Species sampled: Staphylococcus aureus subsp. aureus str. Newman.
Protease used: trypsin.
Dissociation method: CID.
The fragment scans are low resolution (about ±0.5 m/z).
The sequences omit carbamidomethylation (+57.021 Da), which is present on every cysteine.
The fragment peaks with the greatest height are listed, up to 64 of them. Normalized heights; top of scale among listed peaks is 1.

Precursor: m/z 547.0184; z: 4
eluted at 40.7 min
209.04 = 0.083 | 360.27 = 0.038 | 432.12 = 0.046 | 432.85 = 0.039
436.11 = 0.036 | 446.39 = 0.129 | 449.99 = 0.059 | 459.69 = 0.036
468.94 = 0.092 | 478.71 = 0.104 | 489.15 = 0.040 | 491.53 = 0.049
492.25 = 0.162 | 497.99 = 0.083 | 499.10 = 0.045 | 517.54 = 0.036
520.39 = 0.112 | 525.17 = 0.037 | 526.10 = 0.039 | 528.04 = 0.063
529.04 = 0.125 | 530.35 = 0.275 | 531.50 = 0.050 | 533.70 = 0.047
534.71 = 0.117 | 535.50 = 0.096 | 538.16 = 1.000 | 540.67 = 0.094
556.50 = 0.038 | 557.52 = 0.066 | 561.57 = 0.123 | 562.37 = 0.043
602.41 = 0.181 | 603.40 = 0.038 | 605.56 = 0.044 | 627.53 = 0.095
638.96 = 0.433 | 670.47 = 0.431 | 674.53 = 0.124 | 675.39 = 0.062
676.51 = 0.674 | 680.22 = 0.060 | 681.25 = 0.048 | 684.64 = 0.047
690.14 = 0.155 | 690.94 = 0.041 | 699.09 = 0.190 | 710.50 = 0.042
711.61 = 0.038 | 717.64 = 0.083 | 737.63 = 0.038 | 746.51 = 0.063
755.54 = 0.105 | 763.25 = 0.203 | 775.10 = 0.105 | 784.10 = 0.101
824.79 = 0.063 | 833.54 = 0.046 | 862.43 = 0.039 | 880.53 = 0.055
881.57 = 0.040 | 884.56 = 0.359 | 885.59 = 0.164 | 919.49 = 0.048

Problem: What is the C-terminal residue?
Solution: Lysine (K)

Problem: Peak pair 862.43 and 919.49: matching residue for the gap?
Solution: Subtraction gives 57.06, which matches the residue mass of glycine (G) (57.02).

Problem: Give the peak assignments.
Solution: 520.39 is y5; 529.04 is y11++; 557.52 is y12++; 602.41 is y6-NH3; 603.40 is y6-NH3 isotope; 627.53 is y19+++; 638.96 is y13++; 674.53 is y14++; 676.51 is y7; 755.54 is b15++; 763.25 is y8; 775.10 is b16-H2O++; 784.10 is b16++; 833.54 is b17++; 862.43 is y9; 919.49 is y10

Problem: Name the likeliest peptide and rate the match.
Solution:
1. GTFKPYGSAYGHGVSGVNMGAK: very high, 98%

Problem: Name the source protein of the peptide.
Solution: Penicillin binding protein 2 (pbpB, A0A0H3KCS5), residues 562 to 583.

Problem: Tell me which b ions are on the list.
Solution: b15, b16 and b17.